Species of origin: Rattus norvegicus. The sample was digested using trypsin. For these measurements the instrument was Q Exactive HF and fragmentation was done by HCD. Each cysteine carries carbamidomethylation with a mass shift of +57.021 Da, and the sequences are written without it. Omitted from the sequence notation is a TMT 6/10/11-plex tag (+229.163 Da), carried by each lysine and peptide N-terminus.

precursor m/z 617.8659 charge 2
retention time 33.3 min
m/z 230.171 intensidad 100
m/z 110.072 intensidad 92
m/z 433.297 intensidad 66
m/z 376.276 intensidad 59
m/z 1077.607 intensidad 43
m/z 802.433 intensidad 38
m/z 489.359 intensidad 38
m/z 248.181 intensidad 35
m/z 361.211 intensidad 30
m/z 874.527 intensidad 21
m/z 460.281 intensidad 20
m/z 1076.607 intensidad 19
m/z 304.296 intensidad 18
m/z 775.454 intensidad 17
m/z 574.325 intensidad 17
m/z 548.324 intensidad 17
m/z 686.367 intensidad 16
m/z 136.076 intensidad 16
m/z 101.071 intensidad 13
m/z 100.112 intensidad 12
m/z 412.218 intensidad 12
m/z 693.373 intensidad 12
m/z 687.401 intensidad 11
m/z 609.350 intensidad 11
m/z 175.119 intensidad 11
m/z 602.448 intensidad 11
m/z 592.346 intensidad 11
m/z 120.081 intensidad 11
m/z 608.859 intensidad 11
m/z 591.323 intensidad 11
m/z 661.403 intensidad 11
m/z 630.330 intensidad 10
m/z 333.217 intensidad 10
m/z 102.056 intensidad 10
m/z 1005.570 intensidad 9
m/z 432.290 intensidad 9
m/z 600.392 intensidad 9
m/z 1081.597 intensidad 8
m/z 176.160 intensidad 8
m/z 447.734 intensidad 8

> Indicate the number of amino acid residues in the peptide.
Residue count: 7.

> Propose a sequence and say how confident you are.
MVNIDGK
Chance of being right: 0.99

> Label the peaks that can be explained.
* 230.17 = cleaved tag
* 333.22 = a1
* 361.21 = b1
* 376.28 = y1
* 432.29 = a2
* 433.30 = y2
* 460.28 = b2
* 548.32 = y3
* 574.33 = b3
* 608.86 = parent-H2O^2
* 609.35 = parent-NH3^2
* 661.40 = y4
* 687.40 = b4
* 775.45 = y5
* 802.43 = b5
* 874.53 = y6

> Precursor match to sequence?
Calculated m/z: 617.8651; error: +1.3 ppm.